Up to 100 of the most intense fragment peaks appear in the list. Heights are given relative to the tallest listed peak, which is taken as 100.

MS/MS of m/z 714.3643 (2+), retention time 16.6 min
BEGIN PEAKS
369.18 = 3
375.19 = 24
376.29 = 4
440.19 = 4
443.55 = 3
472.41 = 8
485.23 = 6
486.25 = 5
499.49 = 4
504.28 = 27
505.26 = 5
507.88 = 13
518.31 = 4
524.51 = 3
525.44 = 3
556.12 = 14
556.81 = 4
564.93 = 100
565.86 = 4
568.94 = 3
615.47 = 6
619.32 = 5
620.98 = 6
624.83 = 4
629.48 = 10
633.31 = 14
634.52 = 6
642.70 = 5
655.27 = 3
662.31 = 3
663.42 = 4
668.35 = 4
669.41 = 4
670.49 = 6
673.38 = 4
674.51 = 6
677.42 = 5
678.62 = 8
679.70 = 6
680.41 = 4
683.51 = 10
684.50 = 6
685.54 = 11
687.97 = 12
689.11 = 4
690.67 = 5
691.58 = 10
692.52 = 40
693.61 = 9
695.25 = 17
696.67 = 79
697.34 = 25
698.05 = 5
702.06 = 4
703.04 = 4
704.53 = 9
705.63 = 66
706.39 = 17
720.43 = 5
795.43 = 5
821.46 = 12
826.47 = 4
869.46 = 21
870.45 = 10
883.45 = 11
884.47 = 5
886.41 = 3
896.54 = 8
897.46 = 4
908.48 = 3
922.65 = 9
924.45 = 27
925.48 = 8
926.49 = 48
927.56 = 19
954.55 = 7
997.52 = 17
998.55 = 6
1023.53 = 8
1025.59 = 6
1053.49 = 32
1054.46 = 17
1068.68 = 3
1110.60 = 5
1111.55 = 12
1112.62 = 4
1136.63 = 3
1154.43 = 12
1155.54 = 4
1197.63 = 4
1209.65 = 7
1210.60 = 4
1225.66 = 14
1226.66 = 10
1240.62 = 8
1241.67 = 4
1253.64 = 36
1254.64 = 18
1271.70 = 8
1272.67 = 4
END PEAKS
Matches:
1. AVENAGPREETVR (99%)
Formula: C58H98N20O22; Precursor error: -1.7 ppm; Share of listed intensity explained: 52%; Cleavages seen: 10 of 12; Protein match: Small ribosomal subunit protein uS7 (rps7, A0A8T5C136); Position in protein: 115-127; Order not fixed by the main ion series: A1-V2, P7-R8
Ion assignments: 375.19 = y3, 504.28 = y4, 633.31 = y5, 886.41 = y7, 507.88 = y9 2+, 564.93 = y10 2+, 629.48 = y11 2+, 485.23 = b5, 795.43 = b8, 924.45 = b9, 1053.49 = b10, 1154.43 = b11, 1253.64 = b12, 869.46 = y7-NH3, 926.49 = y8-NH3, 997.52 = y9-NH3, 1110.60 = y10-H2O, 1111.55 = y10-NH3, 1240.62 = y11-NH3, 1225.66 = a12, 705.63 = parent-H2O 2+, 376.29 = y3 M+1, 505.26 = y4 M+1, 870.45 = y7-NH3 M+1, 927.56 = y8-NH3 M+1, 998.55 = y9-NH3 M+1, 1054.46 = b10 M+1, 1112.62 = y10-NH3 M+1, 1155.54 = b11 M+1, 1241.67 = y11-NH3 M+1, 1254.64 = b12 M+1

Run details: The sample under study is from Haloferax volcanii. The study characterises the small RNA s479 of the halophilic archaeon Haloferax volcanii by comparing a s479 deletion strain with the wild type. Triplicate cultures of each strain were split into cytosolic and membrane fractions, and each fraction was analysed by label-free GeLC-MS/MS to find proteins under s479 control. Sample conditions: strain: H66; genotype: wild type; material: cells; extract: cytosolic fraction; medium: Hv-Ca medium with uracil; time: exponential phase (OD650 0.6-0.74). The protein sample was treated with trypsin for digestion. Recorded with CID fragmentation (instrument: LTQ Orbitrap Velos). Fragments were measured at unit resolution, so match them within 0.5 m/z.